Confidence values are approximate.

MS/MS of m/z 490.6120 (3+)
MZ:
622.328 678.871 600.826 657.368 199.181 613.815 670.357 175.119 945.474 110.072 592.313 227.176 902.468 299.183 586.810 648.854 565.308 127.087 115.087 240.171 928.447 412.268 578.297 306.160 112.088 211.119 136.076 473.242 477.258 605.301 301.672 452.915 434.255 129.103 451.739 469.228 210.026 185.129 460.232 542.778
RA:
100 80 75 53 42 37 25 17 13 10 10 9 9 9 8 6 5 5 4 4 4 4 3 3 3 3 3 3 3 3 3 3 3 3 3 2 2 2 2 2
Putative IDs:
* ILAARPYAHK[Carbamyl]MR (70%)
Precursor neutral mass: 1468.814 Da
Annotated peaks: 622.33 y10 2+, 678.87 y11 2+, 199.18 a2, 613.82 y10-NH3 2+, 670.36 y11-NH3 2+, 175.12 y1, 945.47 y7, 110.07 Imm-H, 227.18 b2, 299.18 internal-AAR, 586.81 y9 2+, 928.45 y7-NH3, 412.27 internal-LAAR, 578.30 y9-NH3 2+, 306.16 y2, 112.09 Imm-R-NH3, 136.08 Imm-Y, 473.24 y7 2+, 477.26 y3, 452.92 y11 3+, 185.13 internal-LA, 460.23 y3-NH3, 542.78 y8-NH3 2+

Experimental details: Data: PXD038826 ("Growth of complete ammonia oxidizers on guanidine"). Sample from Candidatus Nitrospira inopinata. The peptides come from proteins digested with trypsin. Spectra from Q Exactive HF, fragmentation method HCD.